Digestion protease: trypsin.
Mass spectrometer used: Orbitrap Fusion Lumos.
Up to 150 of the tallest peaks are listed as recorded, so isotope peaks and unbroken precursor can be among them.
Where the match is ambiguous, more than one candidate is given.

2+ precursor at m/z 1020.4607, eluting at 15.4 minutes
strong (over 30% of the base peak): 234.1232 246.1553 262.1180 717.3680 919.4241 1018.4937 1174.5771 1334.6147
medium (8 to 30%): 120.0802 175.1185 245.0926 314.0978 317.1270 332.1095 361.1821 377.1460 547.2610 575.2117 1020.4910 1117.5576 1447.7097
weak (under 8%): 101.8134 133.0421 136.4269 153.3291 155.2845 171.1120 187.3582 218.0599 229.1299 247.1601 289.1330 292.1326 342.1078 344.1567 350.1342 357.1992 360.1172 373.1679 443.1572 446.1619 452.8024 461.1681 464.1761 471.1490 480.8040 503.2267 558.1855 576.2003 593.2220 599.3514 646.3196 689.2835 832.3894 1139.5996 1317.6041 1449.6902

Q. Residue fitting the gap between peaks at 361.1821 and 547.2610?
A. Between the peaks lies a gap of 186.0789, matching tryptophan (W), for which the residue mass is 186.0793.

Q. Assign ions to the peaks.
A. 175.1185 y(1), 246.1553 y(2), 361.1821 y(3), 547.2610 y(4), 717.3680 y(6), 832.3894 y(7), 919.4241 y(8), 1018.4937 y(9), 1117.5576 y(10), 1174.5771 y(11), 1334.6147 y(12), 1447.7097 y(13), 262.1180 b(2), 377.1460 b(3), 464.1761 b(4), 593.2220 b(5), 229.1299 y(2)-NH3, 344.1567 y(3)-NH3, 245.0926 b(2)-NH3, 360.1172 b(3)-NH3, 446.1619 b(4)-H2O, 575.2117 b(5)-H2O, 689.2835 b(6)-NH3, 234.1232 a(2), 171.1120 internal-AV, 218.0599 internal-C[Carbamidomethyl]G, 314.0978 internal-DSE-H2O, 317.1270 internal-C[Carbamidomethyl]GV, 332.1095 internal-DSE, 350.1342 internal-FDS, 373.1679 internal-VSDA, 120.0802 F immonium, 133.0421 C(cam) immonium, 247.1601 y(2) iso1

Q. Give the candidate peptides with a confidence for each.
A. NFDSEIC[Carbamidomethyl]GVVSDAVWDAR
Probability: 99%
Competing matches: -

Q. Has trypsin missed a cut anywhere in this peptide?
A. No site was missed.

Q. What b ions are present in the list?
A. b2, b3, b4 and b5.